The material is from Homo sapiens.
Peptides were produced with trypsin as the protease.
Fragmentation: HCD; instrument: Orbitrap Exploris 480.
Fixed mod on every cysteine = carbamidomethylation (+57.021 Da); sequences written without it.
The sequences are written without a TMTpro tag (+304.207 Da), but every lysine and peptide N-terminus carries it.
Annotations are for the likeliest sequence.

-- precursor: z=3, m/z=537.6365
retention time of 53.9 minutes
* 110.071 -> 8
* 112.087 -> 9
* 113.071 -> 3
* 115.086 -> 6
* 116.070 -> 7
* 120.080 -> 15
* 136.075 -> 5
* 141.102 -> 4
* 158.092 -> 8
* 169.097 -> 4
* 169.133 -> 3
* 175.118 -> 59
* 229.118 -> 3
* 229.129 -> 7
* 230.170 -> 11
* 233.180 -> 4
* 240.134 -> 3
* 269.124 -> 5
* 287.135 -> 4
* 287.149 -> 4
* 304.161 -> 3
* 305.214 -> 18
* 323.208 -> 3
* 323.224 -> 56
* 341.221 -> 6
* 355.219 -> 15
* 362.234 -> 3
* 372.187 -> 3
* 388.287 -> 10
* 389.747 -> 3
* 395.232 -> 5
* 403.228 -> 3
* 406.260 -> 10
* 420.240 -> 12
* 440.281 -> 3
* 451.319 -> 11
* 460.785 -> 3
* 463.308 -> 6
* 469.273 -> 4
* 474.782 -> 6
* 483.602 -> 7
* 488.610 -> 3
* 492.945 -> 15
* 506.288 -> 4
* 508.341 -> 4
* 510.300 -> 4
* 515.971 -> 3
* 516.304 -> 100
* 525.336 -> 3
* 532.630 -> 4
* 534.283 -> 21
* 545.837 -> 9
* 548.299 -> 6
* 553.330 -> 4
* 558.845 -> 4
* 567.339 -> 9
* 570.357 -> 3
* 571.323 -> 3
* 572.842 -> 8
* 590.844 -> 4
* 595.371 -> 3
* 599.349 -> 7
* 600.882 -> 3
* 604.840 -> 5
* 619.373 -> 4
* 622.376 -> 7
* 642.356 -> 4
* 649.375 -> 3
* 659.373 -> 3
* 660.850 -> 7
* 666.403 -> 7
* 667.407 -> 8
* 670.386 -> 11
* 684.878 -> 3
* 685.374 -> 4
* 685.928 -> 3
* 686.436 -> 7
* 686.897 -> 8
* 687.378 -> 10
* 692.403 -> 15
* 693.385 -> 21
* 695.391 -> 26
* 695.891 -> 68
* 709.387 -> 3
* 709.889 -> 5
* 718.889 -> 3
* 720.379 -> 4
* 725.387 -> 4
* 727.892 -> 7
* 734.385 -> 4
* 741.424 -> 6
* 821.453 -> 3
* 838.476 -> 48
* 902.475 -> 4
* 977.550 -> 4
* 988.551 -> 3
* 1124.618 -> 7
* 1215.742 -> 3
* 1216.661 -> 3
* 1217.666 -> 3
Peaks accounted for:
112.087	immonium R-NH3
120.080	immonium F
158.092	y1-NH3
175.118	y1
240.134	internal PAA
287.135	y2-NH3
304.161	y2
305.214	intact tag
355.219	b3++
395.232	b4-NH3++
403.228	y3
406.260	b1
474.782	b6++
516.304	precursor-CH4SO+++
525.336	a2
548.299	b7++
553.330	b2
599.349	y5-CH4SO
604.840	b8++
670.386	y6-CH4SO
692.403	b3-NH3
709.889	b10-H2O++
718.889	b10++
734.385	y6
741.424	y7-CH4SO
838.476	y8-CH4SO
902.475	y8
Top hit: TFRPAAM[Oxidation]LVER, very strong
Molecular formula: C65[13C]7H120N18[15N]2O19S | Monoisotopic mass: 1609.8935 Da | Error: -3.6 ppm | Bond coverage: 9 of 10 | Measured neutral mass: 1609.888 Da